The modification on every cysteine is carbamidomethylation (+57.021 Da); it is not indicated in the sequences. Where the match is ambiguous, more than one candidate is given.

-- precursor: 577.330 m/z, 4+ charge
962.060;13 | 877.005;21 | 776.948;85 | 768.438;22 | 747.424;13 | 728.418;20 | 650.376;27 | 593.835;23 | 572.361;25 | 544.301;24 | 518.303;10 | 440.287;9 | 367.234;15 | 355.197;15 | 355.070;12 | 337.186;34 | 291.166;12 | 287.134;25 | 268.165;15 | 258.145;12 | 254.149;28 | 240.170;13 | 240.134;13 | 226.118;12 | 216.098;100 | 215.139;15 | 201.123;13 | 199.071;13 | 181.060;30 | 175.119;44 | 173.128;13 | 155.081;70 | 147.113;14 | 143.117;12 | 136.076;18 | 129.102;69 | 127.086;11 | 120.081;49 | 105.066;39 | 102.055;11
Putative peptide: SQAPGISLPGVLVGNKTDLAGRR
Probability: 99%
Could also be: none
Mods: none | Monoisotopic mass: 2305.2866 Da | Explained intensity: 66% | Cleavages seen: 11 of 22 | Source protein: Intraflagellar transport protein 27 homolog (IFT27, Q9BW83) | Protein's organism: Homo sapiens | Measured neutral mass: 2305.291 Da
Peaks accounted for: PG-CO internal at 127.086; PG internal at 155.081; IS-CO internal at 173.128; y1+ at 175.119; b2-NH3+ at 199.071; IS internal at 201.123; b2+ at 216.098; APG internal at 226.118; GIS-H2O internal at 240.134; PGV internal at 254.149; GIS internal at 258.145; PGI internal at 268.165; b3+ at 287.134; PGIS internal at 355.197; LPGV internal at 367.234; y15+++ at 518.303; y10++ at 544.301; y5+ at 572.361; y11++ at 593.835; y12++ at 650.376; y14++ at 728.418; y15-NH3++ at 768.438; y15++ at 776.948; y17++ at 877.005; y19++ at 962.060

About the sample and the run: organism=Homo sapiens. Experimental condition: strain: HUVEC (primary human umbilical vein endothelial cells); material: endothelial cells; treatment: interleukin 1-beta; extract: cytoplasmic fraction; method: Q Exactive, data-dependent acquisition, label-free. Proteolysis: trypsin. Fragmentation technique: HCD.